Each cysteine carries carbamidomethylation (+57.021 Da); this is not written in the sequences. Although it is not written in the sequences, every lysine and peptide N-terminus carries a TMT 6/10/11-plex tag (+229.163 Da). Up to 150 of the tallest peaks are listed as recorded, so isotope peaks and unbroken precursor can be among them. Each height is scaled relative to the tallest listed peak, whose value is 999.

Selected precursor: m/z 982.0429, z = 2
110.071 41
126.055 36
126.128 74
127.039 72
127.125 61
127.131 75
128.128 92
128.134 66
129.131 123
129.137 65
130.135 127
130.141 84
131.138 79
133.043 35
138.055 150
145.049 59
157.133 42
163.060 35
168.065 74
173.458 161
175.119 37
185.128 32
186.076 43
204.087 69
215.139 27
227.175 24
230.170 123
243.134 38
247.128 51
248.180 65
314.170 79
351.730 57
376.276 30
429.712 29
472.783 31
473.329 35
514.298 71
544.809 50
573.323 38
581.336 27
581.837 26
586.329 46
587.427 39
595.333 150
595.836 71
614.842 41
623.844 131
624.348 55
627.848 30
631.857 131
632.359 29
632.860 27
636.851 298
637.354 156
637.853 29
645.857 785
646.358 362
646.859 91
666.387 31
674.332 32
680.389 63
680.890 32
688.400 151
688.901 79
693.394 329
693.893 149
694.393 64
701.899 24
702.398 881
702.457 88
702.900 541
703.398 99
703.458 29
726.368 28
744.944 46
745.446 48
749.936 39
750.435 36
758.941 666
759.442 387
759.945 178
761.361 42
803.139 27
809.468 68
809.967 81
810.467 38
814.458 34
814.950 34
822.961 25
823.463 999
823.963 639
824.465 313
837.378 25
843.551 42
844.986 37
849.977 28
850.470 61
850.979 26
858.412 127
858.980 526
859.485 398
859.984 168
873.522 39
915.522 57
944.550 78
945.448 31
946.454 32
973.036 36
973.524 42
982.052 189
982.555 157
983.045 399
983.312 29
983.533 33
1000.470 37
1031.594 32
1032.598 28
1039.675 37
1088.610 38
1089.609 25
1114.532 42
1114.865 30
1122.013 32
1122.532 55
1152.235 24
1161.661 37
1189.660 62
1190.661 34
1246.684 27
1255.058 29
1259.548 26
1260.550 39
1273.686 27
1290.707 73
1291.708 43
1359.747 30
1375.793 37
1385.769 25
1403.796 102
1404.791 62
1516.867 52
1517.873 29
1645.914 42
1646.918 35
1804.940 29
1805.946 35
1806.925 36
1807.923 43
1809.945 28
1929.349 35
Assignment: KDGNASGTTLLEALD [0.99]
Chemical formula: C78[13C]8H145N19[15N]2O30; Theoretical neutral mass: 1962.0675 Da; Precursor mass error: +1.9 ppm; Share of listed intensity explained: 72%; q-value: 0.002; Measured neutral mass: 1962.071 Da; Termini: one end was not made by the enzyme; Order taken from the database: G3-N4
Fragment matches:
b12(2+)	823.463
b10(2+)	702.398
b9(2+)	645.857
b11(2+)	758.941
b12(2+)+i	823.963
b10(2+)+i	702.900
b13(2+)	858.980
b13(2+)+i	859.485
b11(2+)+i	759.442
b9(2+)+i	646.358
b10-H2O(2+)	693.394
b12(2+)+2i	824.465
b9-H2O(2+)	636.851
b11(2+)+2i	759.945
b13(2+)+2i	859.984
b9-H2O(2+)+i	637.354
b8(2+)	595.333
b10-H2O(2+)+i	693.893
reporter ion	130.135
intact tag	230.170
reporter ion	129.131
b10	1403.796
b10(2+)+2i	703.398
reporter ion	128.128
b9(2+)+2i	646.859
b2	702.457
reporter ion	130.141
int LEA	314.170
reporter ion	131.138
b5	944.550
reporter ion	127.131
reporter ion	126.128
b9	1290.707
b8(2+)+i	595.836
reporter ion	128.134
reporter ion	129.137
b10-H2O(2+)+2i	694.393
b10+i	1404.791
b8	1189.660
reporter ion	127.125
b13-NH3(2+)	850.470
b14(2+)	915.522
b11	1516.867
y2	247.128
b7(2+)	544.809
b8-H2O(2+)	586.329
b9+i	1291.708
int AL-CO	157.133
precursor-NH3(2+)	973.524
b12	1645.914
b1	587.427
b4	873.522
b11-H2O(2+)	749.936
int LE	243.134
b7	1088.610
a8	1161.661
a10	1375.793
b11-H2O(2+)+i	750.435
precursor-H2O(2+)	973.036
b12+i	1646.918
b12-H2O(2+)	814.458
b8+i	1190.661
int AL	185.128
b6	1031.594
b11+i	1517.873
b9-H2O(2+)+2i	637.853
b2+i	703.458
b6+i	1032.598
b13-H2O(2+)	849.977
b9-NH3	1273.686
int TL	215.139
b13-NH3(2+)+i	850.979
b7+i	1089.609
b10-H2O	1385.769
int LL	227.175

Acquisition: The sample is from Homo sapiens. Conditions of this sample: material: sperm from semen; clinical group: normal. For digestion, trypsin was used. Run on Orbitrap Fusion, fragmented with HCD.